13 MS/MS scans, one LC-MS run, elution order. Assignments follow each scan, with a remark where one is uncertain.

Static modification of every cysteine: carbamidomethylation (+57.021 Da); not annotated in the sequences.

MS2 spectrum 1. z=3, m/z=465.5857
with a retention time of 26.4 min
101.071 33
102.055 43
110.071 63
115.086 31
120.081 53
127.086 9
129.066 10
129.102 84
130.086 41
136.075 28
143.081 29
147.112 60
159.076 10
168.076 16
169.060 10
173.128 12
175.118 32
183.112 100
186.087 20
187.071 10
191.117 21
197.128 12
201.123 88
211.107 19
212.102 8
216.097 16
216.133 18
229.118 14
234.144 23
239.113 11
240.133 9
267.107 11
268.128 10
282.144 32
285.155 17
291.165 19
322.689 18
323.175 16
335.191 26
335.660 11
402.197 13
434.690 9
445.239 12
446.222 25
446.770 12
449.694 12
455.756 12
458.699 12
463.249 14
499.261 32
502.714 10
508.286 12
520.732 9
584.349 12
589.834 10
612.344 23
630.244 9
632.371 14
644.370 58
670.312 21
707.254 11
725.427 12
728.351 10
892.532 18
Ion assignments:
| m/z | ion |
|---|---|
| 147.11 | y1+ |
| 670.31 | y5+ |
| 335.66 | y5++ |
| 499.26 | b4+ |
| 612.34 | b5+ |
| 725.43 | b6+ |
| 129.10 | y1-H2O+ |
| 130.09 | y1-NH3+ |
| 120.08 | b2-NH3++ |
| 584.35 | a5+ |
| 101.07 | imm. Q |
| 102.06 | imm. E |
| 110.07 | imm. H |
Candidate: RVENLIHEQEK
Certainty: probable, 90%
Next best: none

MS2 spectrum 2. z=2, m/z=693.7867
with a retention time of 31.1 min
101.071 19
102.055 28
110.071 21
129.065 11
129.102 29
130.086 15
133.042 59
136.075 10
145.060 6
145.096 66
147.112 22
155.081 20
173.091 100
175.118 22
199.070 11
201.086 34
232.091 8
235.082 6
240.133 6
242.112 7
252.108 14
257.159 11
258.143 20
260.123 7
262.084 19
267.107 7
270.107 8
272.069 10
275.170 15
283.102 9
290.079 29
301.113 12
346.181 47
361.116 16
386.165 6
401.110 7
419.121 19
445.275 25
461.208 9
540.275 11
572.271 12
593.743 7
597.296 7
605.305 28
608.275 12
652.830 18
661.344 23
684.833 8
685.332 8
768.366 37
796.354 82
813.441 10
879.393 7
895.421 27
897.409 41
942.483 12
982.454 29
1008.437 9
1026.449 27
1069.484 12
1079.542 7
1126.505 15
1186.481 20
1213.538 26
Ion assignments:
| m/z | ion |
|---|---|
| 147.11 | y1+ |
| 275.17 | y2+ |
| 445.28 | y4+ |
| 605.31 | y5+ |
| 768.37 | y6+ |
| 897.41 | y7+ |
| 1026.45 | y8+ |
| 1186.48 | y9+ |
| 593.74 | y9++ |
| 201.09 | b2+ |
| 361.12 | b3+ |
| 129.10 | y1-H2O+ |
| 130.09 | y1-NH3+ |
| 257.16 | y2-H2O+ |
| 258.14 | y2-NH3+ |
| 879.39 | y7-H2O+ |
| 1008.44 | y8-H2O+ |
| 173.09 | a2+ |
| 401.11 | int(ECE-H2O) |
| 419.12 | int(ECE) |
| 101.07 | imm. Q |
| 102.06 | imm. E |
| 133.04 | imm. C(cam) |
| 136.08 | imm. Y |
Candidate: AECEEYCGLQK
Certainty: secure, 99%
Next best: none
Another precursor seems to contribute: TASGSSVTSFDGNR, charge 2, m/z 693.32; its peaks: y1+ 175.12, b3+ 260.12, y3+ 346.18, y4+ 461.21, y5+ 608.28, y7+ 796.35, y8+ 895.42, y9+ 982.45, y10+ 1069.48, y11+ 1126.51, y12+ 1213.54

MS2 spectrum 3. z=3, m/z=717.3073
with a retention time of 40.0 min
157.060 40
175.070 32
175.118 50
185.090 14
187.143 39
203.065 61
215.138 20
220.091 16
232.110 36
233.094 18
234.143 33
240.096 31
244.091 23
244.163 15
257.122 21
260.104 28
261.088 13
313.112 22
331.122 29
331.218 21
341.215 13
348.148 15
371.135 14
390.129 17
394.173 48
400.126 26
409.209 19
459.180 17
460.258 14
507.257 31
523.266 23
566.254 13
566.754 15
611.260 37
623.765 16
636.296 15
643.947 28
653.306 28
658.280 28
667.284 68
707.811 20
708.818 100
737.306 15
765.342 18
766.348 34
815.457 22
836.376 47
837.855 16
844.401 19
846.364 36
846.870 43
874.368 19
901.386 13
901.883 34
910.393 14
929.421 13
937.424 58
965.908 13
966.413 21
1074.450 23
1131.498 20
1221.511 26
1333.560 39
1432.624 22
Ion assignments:
| m/z | ion |
|---|---|
| 234.14 | y2+ |
| 394.17 | y3+ |
| 507.26 | y4+ |
| 636.30 | y5+ |
| 765.34 | y6+ |
| 836.38 | y7+ |
| 937.42 | y8+ |
| 1131.50 | y10+ |
| 566.25 | y10++ |
| 623.77 | y11++ |
| 1333.56 | y12+ |
| 667.28 | y12++ |
| 1432.62 | y13+ |
| 766.35 | y14++ |
| 846.36 | y15++ |
| 910.39 | y16++ |
| 203.07 | b2+ |
| 331.12 | b3+ |
| 459.18 | b4+ |
| 658.28 | y12-H2O++ |
| 707.81 | y13-H2O++ |
| 837.86 | y15-NH3++ |
| 901.39 | y16-H2O++ |
| 901.88 | y16-NH3++ |
| 965.91 | y17-NH3++ |
| 313.11 | b3-H2O+ |
| 175.07 | a2+ |
| 232.11 | int(CV-CO) |
| 244.09 | int(DQ) |
| 257.12 | int(QQ) |
| 260.10 | int(CV) |
| 566.75 | y10++ iso1 |
| 846.87 | y15++ iso1 |
| 966.41 | y17-NH3++ iso1 |
Candidate: SDQQCVVSDGHTAEELCSK
Certainty: secure, 99%
Next best: none

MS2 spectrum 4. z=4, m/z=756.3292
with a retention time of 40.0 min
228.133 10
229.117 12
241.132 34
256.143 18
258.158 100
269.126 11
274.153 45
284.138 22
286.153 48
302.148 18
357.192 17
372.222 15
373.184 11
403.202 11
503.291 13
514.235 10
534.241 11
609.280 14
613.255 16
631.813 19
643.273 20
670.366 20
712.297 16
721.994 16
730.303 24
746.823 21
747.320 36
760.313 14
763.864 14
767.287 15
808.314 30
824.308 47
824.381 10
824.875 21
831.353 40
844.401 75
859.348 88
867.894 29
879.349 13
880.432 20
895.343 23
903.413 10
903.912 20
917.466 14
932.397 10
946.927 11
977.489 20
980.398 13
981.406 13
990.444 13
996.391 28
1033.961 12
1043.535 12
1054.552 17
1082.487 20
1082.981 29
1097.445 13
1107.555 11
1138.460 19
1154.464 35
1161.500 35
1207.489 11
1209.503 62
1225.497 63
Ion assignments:
| m/z | ion |
|---|---|
| 844.40 | y7+ |
| 1043.54 | y9+ |
| 824.38 | y15++ |
| 867.89 | y16++ |
| 903.41 | y17++ |
| 946.93 | y18++ |
| 990.44 | y19++ |
| 1033.96 | y20++ |
| 1082.49 | y21++ |
| 721.99 | y21+++ |
| 514.24 | b5+ |
| 643.27 | b6+ |
| 730.30 | b7+ |
| 859.35 | b8+ |
| 760.31 | b16++ |
| 712.30 | b7-H2O+ |
| 831.35 | a8+ |
| 903.91 | y17++ iso1 |
| 1082.98 | y21++ iso1 |
Candidate: RGDGQESEPSSSASGSMDVDAKPNSHSFR
Certainty: probable, 90%
Next best: none
Another precursor seems to contribute: WVAGTTAGGCM(+15.99)NNR, charge 2, m/z 755.83; its peaks: b2+ 286.15, b3+ 357.19, y3+ 403.20, y6+ 767.29, y7+ 824.31, y8+ 895.34, y9+ 996.39, y10+ 1097.45, y11+ 1154.46, y12+ 1225.50

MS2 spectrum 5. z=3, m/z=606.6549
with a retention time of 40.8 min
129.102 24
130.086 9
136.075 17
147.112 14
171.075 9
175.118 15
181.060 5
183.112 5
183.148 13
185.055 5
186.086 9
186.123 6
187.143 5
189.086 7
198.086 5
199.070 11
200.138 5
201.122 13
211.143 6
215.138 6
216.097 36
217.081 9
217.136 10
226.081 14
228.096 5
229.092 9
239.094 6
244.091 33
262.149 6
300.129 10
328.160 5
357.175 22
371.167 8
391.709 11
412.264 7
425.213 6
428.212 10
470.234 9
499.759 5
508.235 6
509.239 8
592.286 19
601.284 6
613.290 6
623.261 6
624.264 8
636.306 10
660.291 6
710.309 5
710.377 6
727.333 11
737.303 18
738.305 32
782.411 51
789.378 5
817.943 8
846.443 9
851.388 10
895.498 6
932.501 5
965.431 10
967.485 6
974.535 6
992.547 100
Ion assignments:
| m/z | ion |
|---|---|
| 147.11 | y1+ |
| 412.26 | y3+ |
| 782.41 | y7+ |
| 391.71 | y7++ |
| 895.50 | y8+ |
| 992.55 | y9+ |
| 244.09 | b2+ |
| 357.18 | b3+ |
| 428.21 | b4+ |
| 613.29 | b6+ |
| 727.33 | b7+ |
| 129.10 | y1-H2O+ |
| 130.09 | y1-NH3+ |
| 262.15 | y4-H2O++ |
| 974.54 | y9-H2O+ |
| 226.08 | b2-H2O+ |
| 710.31 | b7-NH3+ |
| 216.10 | a2+ |
| 183.15 | int(PL-CO) |
| 186.09 | int(AN) |
| 211.14 | int(PL) |
| 229.09 | int(NN) |
| 300.13 | int(ANN) |
| 328.16 | int(NNV) |
| 371.17 | int(AANN) |
| 425.21 | int(NNVP) |
| 636.31 | int(PSGEHK) |
Candidate: NELAANNVPLPSGEHKK
Certainty: secure, 99%
Next best: none

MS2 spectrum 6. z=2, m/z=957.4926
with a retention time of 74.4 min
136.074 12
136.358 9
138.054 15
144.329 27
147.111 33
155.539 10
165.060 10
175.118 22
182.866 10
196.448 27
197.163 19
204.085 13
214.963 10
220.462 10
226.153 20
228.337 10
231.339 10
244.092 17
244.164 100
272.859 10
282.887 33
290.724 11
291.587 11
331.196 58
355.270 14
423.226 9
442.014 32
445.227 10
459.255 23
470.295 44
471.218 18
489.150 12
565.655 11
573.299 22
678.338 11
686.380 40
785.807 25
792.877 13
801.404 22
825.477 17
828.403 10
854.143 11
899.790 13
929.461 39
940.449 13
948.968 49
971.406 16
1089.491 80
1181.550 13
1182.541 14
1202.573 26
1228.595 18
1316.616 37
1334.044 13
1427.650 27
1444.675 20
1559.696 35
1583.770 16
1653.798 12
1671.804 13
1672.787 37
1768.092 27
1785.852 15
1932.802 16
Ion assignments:
| m/z | ion |
|---|---|
| 147.11 | y1+ |
| 244.16 | y2+ |
| 331.20 | y3+ |
| 459.26 | y4+ |
| 573.30 | y5+ |
| 686.38 | y6+ |
| 801.40 | y7+ |
| 929.46 | y8+ |
| 1089.49 | y9+ |
| 1202.57 | y10+ |
| 1316.62 | y11+ |
| 1444.68 | y12+ |
| 1559.70 | y13+ |
| 1672.79 | y14+ |
| 1785.85 | y15+ |
| 355.27 | b3+ |
| 470.30 | b4+ |
| 825.48 | b7+ |
| 1228.60 | b10+ |
| 1583.77 | b13+ |
| 226.15 | y2-H2O+ |
| 1427.65 | y12-NH3+ |
| 1653.80 | b14-NH3+ |
| 948.97 | p-NH3++ |
| 244.09 | int(DQ) |
| 471.22 | int(LDQN) |
Candidate: KLLDQNLCQDLNQSPK
Certainty: secure, 99%
Next best: none

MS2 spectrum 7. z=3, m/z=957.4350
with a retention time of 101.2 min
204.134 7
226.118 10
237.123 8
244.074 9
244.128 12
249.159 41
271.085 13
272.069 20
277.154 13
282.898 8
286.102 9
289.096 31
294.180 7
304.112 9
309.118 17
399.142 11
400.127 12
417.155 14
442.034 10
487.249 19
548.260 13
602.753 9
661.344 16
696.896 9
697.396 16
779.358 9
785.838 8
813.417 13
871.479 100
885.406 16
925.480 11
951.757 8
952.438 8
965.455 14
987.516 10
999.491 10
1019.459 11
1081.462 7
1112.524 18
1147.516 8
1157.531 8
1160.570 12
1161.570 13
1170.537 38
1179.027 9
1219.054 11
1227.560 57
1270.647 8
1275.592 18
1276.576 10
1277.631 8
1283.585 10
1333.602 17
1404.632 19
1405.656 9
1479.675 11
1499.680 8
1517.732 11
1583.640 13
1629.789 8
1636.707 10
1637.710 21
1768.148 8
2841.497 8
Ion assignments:
| m/z | ion |
|---|---|
| 548.26 | y4+ |
| 661.34 | y5+ |
| 871.48 | y7+ |
| 1160.57 | y10+ |
| 1275.59 | y11+ |
| 1404.63 | y12+ |
| 1517.73 | y13+ |
| 1179.03 | y20++ |
| 1227.56 | y21++ |
| 289.10 | b2+ |
| 417.16 | b3+ |
| 271.09 | b2-H2O+ |
| 272.07 | b2-NH3+ |
| 399.14 | b3-H2O+ |
| 400.13 | b3-NH3+ |
| 602.75 | b10-H2O++ |
| 951.76 | p-NH3+++ |
| 226.12 | int(QP) |
| 294.18 | int(PPV) |
| 1161.57 | y10+ iso1 |
Candidate: QCQPPVCTHNMLEDSSDPILNCVR
Certainty: probable, 90%
Next best: none
Another precursor seems to contribute: IYSDTYGDINYNEFAK, charge 2, m/z 956.94; its peaks: b2+ 277.15, y7+ 885.41, y10+ 1170.54, y11+ 1333.60, y14+ 1636.71

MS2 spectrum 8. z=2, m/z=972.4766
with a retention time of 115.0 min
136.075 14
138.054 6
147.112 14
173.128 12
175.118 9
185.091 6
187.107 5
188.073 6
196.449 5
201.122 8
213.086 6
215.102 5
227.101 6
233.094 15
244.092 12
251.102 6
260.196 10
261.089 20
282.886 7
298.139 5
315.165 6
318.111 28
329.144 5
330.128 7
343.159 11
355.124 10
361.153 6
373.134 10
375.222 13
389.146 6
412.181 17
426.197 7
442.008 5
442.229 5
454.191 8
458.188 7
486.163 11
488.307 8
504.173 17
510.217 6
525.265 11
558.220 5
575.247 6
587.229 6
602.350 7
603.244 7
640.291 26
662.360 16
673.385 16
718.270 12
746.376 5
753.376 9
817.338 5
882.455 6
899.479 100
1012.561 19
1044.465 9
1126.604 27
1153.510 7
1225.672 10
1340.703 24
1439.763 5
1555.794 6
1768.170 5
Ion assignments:
| m/z | ion |
|---|---|
| 147.11 | y1+ |
| 260.20 | y2+ |
| 375.22 | y3+ |
| 488.31 | y4+ |
| 602.35 | y5+ |
| 673.39 | y6+ |
| 899.48 | y8+ |
| 1012.56 | y9+ |
| 1126.60 | y10+ |
| 1225.67 | y11+ |
| 1340.70 | y12+ |
| 1439.76 | y13+ |
| 261.09 | b2+ |
| 318.11 | b3+ |
| 389.15 | b4+ |
| 504.17 | b5+ |
| 603.24 | b6+ |
| 718.27 | b7+ |
| 817.34 | b8+ |
| 1044.47 | b10+ |
| 882.46 | y8-NH3+ |
| 486.16 | b5-H2O+ |
| 233.09 | a2+ |
| 361.15 | a4+ |
| 575.25 | a6+ |
| 187.11 | int(DV-CO) |
| 215.10 | int(DV) |
| 227.10 | int(PE) |
| 244.09 | int(GAD) |
| 298.14 | int(PEA) |
| 329.14 | int(DVN) |
| 330.13 | int(DVD) |
| 343.16 | int(NID) |
| 373.13 | int(EGAD) |
| 412.18 | int(PEAN) |
| 442.23 | int(DVNL) |
| 525.27 | int(PEANI) |
| 640.29 | int(PEANID) |
Candidate: MEGADVDVNLPEANIDIK at M+1
Certainty: probable, 90%
Next best: none

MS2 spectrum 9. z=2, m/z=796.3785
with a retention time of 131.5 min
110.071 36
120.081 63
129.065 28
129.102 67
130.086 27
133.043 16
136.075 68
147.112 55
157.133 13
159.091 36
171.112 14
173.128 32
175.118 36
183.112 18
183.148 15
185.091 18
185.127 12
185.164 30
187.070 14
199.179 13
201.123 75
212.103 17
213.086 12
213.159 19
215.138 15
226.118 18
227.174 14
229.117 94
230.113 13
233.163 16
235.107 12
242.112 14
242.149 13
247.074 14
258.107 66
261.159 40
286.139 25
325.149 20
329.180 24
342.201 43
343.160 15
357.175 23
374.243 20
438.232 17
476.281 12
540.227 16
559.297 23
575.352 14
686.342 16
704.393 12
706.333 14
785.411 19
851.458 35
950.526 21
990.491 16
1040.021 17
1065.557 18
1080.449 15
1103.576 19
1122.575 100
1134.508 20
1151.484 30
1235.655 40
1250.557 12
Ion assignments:
| m/z | ion |
|---|---|
| 147.11 | y1+ |
| 540.23 | y4+ |
| 1080.45 | y8+ |
| 1151.48 | y9+ |
| 1250.56 | y10+ |
| 229.12 | b2+ |
| 342.20 | b3+ |
| 129.10 | y1-H2O+ |
| 130.09 | y1-NH3+ |
| 201.12 | a2+ |
| 136.08 | imm. Y |
Candidate: DLLVAYYDVDYDK
Certainty: secure, 99%
Next best: none
Another precursor seems to contribute: AGEVLGDVFEVSTIR, charge 2, m/z 796.42; its peaks: b2+ 129.07, y1+ 175.12, b3+ 258.11, b4+ 357.18, y4+ 476.28, y5+ 575.35, y6+ 704.39, y7+ 851.46, y8+ 950.53, y9+ 1065.56, y10+ 1122.58, y11+ 1235.66

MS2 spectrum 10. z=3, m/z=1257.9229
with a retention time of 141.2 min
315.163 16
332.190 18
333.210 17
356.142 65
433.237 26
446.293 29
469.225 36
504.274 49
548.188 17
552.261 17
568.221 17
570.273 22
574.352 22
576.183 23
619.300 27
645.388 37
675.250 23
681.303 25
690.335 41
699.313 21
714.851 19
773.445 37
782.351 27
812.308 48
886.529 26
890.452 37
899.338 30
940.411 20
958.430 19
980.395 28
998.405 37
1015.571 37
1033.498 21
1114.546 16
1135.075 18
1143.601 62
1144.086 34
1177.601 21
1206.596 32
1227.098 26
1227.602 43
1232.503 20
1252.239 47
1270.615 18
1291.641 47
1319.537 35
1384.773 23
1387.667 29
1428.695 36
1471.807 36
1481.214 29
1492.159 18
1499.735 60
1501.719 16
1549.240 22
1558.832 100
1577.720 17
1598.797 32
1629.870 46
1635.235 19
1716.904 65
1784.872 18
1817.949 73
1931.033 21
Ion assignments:
| m/z | ion |
|---|---|
| 332.19 | y3+ |
| 433.24 | y4+ |
| 504.27 | y5+ |
| 619.30 | y6+ |
| 690.34 | y7+ |
| 890.45 | y9+ |
| 1177.60 | y12+ |
| 1291.64 | y13+ |
| 1428.70 | y14+ |
| 714.85 | y14++ |
| 1499.74 | y15+ |
| 1598.80 | y16+ |
| 1784.87 | y17+ |
| 1227.10 | y24++ |
| 1270.62 | y25++ |
| 1387.67 | y27++ |
| 1549.24 | y30++ |
| 576.18 | b5+ |
| 675.25 | b6+ |
| 812.31 | b7+ |
| 899.34 | b8+ |
| 998.41 | b9+ |
| 1232.50 | b11+ |
| 1319.54 | b12+ |
| 1492.16 | b28++ |
| 315.16 | y3-NH3+ |
| 980.40 | b9-H2O+ |
| 548.19 | a5+ |
| 1252.24 | p-NH3+++ |
| 1227.60 | y24++ iso1 |
Candidate: DCGGWVHSVSFSPSGDQLAWVAHNSSITVADATQGK
Certainty: secure, 99%
Next best: none

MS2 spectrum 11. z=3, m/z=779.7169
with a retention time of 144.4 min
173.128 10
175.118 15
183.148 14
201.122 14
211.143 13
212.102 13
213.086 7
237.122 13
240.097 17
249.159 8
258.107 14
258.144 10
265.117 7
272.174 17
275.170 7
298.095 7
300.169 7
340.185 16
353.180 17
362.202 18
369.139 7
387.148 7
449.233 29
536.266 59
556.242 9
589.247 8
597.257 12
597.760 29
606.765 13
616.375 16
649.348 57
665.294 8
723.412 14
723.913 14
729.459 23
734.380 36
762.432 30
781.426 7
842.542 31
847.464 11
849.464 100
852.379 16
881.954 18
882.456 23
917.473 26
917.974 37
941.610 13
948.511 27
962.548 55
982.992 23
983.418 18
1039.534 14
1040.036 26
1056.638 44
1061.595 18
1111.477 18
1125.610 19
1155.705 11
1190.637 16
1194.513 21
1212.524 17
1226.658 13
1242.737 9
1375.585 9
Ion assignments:
| m/z | ion |
|---|---|
| 275.17 | y2+ |
| 362.20 | y3+ |
| 449.23 | y4+ |
| 536.27 | y5+ |
| 649.35 | y6+ |
| 762.43 | y7+ |
| 849.46 | y8+ |
| 962.55 | y9+ |
| 1125.61 | y10+ |
| 1226.66 | y11+ |
| 300.17 | b2+ |
| 597.26 | b4+ |
| 852.38 | b7+ |
| 983.42 | b8+ |
| 1111.48 | b9+ |
| 556.24 | b9++ |
| 1212.52 | b10+ |
| 606.77 | b10++ |
| 1375.59 | b11+ |
| 258.14 | y2-NH3+ |
| 734.38 | y13-H2O++ |
| 1194.51 | b10-H2O+ |
| 597.76 | b10-H2O++ |
| 272.17 | a2+ |
| 173.13 | int(LS-CO) |
| 201.12 | int(LS) |
| 237.12 | int(TY-CO) |
| 265.12 | int(TY) |
| 298.10 | int(CH) |
Candidate: WLCHPSAMQTYLSLLSSSQK
Certainty: secure, 99%
Next best: none

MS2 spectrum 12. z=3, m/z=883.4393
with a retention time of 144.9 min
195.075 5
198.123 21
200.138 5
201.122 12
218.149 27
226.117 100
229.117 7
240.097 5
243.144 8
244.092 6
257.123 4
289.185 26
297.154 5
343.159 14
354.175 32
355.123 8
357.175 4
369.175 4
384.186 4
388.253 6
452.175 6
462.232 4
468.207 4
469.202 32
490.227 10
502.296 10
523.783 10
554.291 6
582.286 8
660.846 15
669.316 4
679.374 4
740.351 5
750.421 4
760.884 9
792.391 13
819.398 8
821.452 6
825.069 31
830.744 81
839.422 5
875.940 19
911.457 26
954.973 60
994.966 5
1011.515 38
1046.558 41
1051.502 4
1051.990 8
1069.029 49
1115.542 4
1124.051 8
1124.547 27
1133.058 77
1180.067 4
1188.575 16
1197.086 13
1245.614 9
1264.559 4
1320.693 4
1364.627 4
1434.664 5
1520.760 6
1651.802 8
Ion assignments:
| m/z | ion |
|---|---|
| 1133.06 | y22++ |
| 1245.61 | y25++ |
| 830.74 | y25+++ |
| 384.19 | b5+ |
| 582.29 | b7+ |
| 1520.76 | b16+ |
| 760.88 | b16++ |
| 1124.05 | y22-H2O++ |
| 1124.55 | y22-NH3++ |
| 792.39 | b9-H2O+ |
| 554.29 | a7+ |
Candidate: ASAGPPTEVQGLQGRASAGPPTEEQGR
Certainty: uncertain, 60%
Next best: none

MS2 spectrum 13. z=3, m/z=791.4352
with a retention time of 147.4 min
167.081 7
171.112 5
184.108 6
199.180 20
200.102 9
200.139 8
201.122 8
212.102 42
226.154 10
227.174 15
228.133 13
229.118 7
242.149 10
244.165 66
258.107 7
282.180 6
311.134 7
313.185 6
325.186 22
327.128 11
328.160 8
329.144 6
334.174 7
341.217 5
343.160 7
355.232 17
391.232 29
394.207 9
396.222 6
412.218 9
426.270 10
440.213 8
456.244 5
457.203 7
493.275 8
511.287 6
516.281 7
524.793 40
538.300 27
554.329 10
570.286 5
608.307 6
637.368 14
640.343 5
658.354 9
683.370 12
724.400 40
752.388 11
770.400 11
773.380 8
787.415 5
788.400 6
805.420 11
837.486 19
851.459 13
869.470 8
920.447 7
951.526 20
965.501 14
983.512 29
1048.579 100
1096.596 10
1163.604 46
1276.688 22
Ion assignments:
| m/z | ion |
|---|---|
| 244.17 | y2+ |
| 391.23 | y3+ |
| 538.30 | y4+ |
| 637.37 | y5+ |
| 724.40 | y6+ |
| 837.49 | y7+ |
| 951.53 | y8+ |
| 1048.58 | y9+ |
| 524.79 | y9++ |
| 1163.60 | y10+ |
| 1276.69 | y11+ |
| 227.17 | b2+ |
| 355.23 | b3+ |
| 426.27 | b4+ |
| 554.33 | b5+ |
| 683.37 | b6+ |
| 770.40 | b7+ |
| 869.47 | b8+ |
| 983.51 | b10+ |
| 1096.60 | b11+ |
| 226.15 | y2-H2O+ |
| 516.28 | y9-NH3++ |
| 752.39 | b7-H2O+ |
| 851.46 | b8-H2O+ |
| 965.50 | b10-H2O+ |
| 199.18 | a2+ |
| 171.11 | int(GI) |
| 184.11 | int(PN-CO) |
| 200.10 | int(QA) |
| 200.14 | int(NL-CO) |
| 201.12 | int(LS) |
| 212.10 | int(PN) |
| 228.13 | int(NL) |
| 229.12 | int(LD) |
| 242.15 | int(LQ) |
| 258.11 | int(QE) |
| 311.13 | int(AQE-H2O) |
| 313.19 | int(LQA) |
| 325.19 | int(PNL) |
| 327.13 | int(DPN) |
| 328.16 | int(QAQ) |
| 329.14 | int(AQE) |
| 334.17 | int(SVF) |
| 341.22 | int(GGIL) |
| 412.22 | int(PNLS) |
| 440.21 | int(LDPN) |
| 457.20 | int(QAQE) |
| 511.29 | int(PNLSV) |
| 658.35 | int(PNLSVF) |
Candidate: LLQAQESVGGILDPNLSVFFPK
Certainty: secure, 99%
Next best: none

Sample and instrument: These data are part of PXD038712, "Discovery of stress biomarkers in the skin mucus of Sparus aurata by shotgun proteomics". Sample origin: Sparus aurata. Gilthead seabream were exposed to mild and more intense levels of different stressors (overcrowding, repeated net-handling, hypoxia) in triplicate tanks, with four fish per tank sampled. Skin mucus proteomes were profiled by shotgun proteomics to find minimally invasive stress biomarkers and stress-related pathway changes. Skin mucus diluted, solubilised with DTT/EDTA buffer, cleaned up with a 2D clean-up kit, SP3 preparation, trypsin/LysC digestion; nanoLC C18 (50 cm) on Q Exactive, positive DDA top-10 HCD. Conditions of this sample: material: skin mucus; treatment: hypoxia. Proteins were digested with trypsin. Acquisition was done on Q Exactive.